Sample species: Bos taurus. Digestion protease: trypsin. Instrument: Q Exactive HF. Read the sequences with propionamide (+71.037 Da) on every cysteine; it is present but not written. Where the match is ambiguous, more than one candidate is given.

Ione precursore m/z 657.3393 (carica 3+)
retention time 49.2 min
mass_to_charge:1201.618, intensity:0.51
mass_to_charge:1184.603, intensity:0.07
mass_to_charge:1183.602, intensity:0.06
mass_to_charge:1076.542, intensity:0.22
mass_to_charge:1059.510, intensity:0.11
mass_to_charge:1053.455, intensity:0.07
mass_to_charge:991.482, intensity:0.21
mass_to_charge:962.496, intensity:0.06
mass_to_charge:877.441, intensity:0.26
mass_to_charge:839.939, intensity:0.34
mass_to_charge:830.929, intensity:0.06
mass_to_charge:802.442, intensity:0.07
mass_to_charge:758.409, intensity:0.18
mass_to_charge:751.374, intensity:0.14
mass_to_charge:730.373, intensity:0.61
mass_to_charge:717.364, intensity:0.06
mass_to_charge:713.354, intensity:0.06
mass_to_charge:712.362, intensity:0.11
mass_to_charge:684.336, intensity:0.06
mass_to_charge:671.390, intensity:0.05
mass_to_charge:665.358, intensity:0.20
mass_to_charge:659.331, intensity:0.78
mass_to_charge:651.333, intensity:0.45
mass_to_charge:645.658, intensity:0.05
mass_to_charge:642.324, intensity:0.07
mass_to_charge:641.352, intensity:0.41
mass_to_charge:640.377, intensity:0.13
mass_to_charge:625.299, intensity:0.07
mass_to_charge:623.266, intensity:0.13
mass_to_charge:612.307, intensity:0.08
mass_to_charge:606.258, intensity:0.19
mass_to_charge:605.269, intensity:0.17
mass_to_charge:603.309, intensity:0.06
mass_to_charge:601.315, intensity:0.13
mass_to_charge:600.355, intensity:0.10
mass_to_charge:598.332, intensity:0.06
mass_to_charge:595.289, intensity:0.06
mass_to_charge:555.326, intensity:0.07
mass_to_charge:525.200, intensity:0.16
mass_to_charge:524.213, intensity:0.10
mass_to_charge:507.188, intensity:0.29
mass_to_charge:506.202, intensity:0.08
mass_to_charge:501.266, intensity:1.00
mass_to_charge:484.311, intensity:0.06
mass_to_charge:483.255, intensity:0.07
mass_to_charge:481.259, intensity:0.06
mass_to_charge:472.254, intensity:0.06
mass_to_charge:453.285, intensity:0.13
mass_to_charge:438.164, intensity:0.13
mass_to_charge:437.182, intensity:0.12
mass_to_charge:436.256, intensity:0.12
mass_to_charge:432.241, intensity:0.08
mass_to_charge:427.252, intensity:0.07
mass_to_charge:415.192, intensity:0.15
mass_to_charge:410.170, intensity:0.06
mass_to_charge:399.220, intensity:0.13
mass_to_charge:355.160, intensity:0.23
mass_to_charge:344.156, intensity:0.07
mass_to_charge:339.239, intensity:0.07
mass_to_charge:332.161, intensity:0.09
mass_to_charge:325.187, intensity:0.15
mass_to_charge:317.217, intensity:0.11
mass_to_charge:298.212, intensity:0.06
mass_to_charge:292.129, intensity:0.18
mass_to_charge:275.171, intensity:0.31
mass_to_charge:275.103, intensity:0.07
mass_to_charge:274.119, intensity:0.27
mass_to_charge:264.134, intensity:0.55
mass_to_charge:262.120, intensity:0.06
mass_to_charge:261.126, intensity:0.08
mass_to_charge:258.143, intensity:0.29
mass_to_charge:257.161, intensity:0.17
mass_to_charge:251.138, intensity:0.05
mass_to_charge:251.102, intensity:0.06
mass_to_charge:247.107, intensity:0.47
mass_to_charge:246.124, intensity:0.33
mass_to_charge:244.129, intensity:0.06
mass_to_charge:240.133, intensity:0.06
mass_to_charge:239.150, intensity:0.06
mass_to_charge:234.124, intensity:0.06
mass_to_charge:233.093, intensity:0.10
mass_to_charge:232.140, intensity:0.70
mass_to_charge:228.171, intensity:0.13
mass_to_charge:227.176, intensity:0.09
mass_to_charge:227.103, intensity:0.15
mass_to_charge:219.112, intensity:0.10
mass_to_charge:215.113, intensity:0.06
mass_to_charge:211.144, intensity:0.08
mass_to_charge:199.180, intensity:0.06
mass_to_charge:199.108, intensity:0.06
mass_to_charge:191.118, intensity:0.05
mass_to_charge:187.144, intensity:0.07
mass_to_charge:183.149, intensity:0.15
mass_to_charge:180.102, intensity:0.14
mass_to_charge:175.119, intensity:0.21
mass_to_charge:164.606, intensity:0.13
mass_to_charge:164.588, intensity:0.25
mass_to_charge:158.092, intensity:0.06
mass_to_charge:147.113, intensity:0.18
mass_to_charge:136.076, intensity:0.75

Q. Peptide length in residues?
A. Number of residues: 17.

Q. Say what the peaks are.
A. 147.113 is y_1, 275.171 is y_2, 501.266 is y_4, 251.138 is y_4^2+, 659.331 is y_6, 730.373 is y_7, 877.441 is y_8, 991.482 is y_9, 1201.618 is y_11, 601.315 is y_11^2+, 665.358 is y_12^2+, 758.409 is y_14^2+, 839.939 is y_15^2+, 292.129 is b_2, 257.161 is y_2-18, 258.143 is y_2-17, 483.255 is y_4-18, 712.362 is y_7-18, 713.354 is y_7-17, 1183.602 is y_11-18, 1184.603 is y_11-17, 830.929 is y_15-18^2+, 274.119 is b_2-18, 275.103 is b_2-17, 437.182 is b_3-18, 438.164 is b_3-17, 524.213 is b_4-18, 525.200 is b_4-17, 751.374 is b_6-18, 962.496 is b_8-17, 481.259 is b_8-18^2+, 1076.542 is b_9-17, 612.307 is b_10-17^2+, 264.134 is a_2, 651.333 is p-18^3+, 183.149 is int. PL-28, 191.118 is int. FA-28, 199.108 is int. TP, 211.144 is int. PL, 219.112 is int. FA, 227.103 is int. PE, 228.171 is int. VK, 233.093 is int. YS-18, 234.124 is int. NF-28, 251.102 is int. YS, 262.120 is int. NF, 325.187 is int. PLN, 339.239 is int. KPL, 355.160 is int. PEQ, 453.285 is int. KPLN, 472.254 is int. PLNF, 136.076 is imm(Y)

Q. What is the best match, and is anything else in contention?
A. QYYSVKPLNFAGTPEQK
Conf.: very strong
Alternatives: none

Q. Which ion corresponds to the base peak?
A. mz=501.266; ion=y_4; description=the last 4 residues (PEQK), charge 1+